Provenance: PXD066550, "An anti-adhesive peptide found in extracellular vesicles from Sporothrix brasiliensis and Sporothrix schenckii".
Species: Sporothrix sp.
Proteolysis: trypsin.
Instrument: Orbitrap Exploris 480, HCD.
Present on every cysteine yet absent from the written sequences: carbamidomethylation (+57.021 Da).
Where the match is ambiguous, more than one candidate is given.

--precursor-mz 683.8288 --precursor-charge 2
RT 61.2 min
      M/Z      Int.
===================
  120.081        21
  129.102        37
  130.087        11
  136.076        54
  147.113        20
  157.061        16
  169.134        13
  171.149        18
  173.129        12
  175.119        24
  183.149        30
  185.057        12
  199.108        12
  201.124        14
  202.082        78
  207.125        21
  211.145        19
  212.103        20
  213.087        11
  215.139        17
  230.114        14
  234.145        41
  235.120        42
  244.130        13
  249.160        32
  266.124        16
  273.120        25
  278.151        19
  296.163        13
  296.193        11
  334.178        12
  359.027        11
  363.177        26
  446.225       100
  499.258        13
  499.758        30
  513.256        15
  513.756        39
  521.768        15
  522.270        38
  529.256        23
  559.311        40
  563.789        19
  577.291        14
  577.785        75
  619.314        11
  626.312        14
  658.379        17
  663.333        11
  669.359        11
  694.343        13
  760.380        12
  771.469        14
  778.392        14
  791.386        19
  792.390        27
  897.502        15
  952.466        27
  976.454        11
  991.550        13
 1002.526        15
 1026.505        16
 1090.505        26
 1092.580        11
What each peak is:
* 175.119 = y1 +R
* 760.380 = y6
* 976.454 = y8 +SE
* 1090.505 = y9 +N
* 273.120 = y2-NH3
* 249.160 = a2
* 136.076 = immonium Y
Top candidate: YINSELDELDR
Chance of being right: 0.90
Modified residues: none; Elemental formula: C58H91N15O23; Monoisotopic mass: 1365.6412 Da; Precursor error: +1.3 ppm; Intensity explained: 13%; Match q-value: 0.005; Order taken from the database: Y1-I2, S4-E5, L6-D10